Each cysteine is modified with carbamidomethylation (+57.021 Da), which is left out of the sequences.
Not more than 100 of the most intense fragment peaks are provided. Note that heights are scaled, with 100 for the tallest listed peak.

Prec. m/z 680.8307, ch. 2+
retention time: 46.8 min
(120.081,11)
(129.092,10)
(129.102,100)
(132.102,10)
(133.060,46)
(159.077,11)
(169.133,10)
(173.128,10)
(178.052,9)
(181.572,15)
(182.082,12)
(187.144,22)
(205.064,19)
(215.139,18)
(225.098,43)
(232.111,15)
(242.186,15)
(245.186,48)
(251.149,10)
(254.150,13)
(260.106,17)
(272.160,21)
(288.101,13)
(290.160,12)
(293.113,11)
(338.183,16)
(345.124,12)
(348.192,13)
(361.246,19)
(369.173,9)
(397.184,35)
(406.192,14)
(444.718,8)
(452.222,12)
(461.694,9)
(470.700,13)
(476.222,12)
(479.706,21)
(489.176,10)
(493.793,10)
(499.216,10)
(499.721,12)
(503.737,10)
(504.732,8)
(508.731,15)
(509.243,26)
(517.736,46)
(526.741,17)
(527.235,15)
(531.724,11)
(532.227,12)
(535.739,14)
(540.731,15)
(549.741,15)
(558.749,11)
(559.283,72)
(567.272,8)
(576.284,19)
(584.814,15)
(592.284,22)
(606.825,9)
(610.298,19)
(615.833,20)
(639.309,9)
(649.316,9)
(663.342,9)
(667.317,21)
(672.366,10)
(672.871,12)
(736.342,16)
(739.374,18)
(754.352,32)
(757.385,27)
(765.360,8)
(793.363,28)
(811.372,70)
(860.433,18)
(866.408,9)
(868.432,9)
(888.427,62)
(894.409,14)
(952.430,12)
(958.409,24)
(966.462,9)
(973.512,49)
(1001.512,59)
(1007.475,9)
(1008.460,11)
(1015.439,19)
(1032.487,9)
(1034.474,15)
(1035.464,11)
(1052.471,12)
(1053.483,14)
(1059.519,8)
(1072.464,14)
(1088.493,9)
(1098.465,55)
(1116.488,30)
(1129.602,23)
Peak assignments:
m/z 132.102: y1
m/z 245.186: y2
m/z 966.462: y11
m/z 225.098: b2
m/z 338.183: b3
m/z 452.222: b5
m/z 509.243: b6
m/z 610.298: b7
m/z 667.317: b8
m/z 754.352: b9
m/z 811.372: b10
m/z 406.192: b10++
m/z 958.409: b11
m/z 479.706: b11++
m/z 1015.439: b12
m/z 1116.488: b13
m/z 558.749: b13++
m/z 592.284: b7-H2O
m/z 649.316: b8-H2O
m/z 736.342: b9-H2O
m/z 793.363: b10-H2O
m/z 397.184: b10-H2O++
m/z 894.409: b11-CH4SO
m/z 470.700: b11-H2O++
m/z 499.216: b12-H2O++
m/z 1098.465: b13-H2O
m/z 549.741: b13-H2O++
m/z 254.150: internal GTL-H2O
m/z 272.160: internal GTL
m/z 499.721: b12-H2O++ 13C
Putative peptide: HSLGGGTGSGM(+15.99)GTLL
Probability correct: 0.99
Also possible: none close
Modifications: oxidation on M11
Molecular formula: C55H93N17O21S
Calculated mass: 1359.6453 Da
Matched intensity: 36%
Backbone bonds with an ion: 13 of 14
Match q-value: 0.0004
Specificity: one end was not made by the enzyme
Residues whose order the peaks leave open: H1-S2

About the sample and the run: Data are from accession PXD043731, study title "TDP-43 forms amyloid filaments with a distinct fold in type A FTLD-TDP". Sample source (organism): Homo sapiens. Peptides were produced with chymotrypsin as the protease. The peptide ions were fragmented by HCD; the mass spectrometer was Orbitrap Eclipse.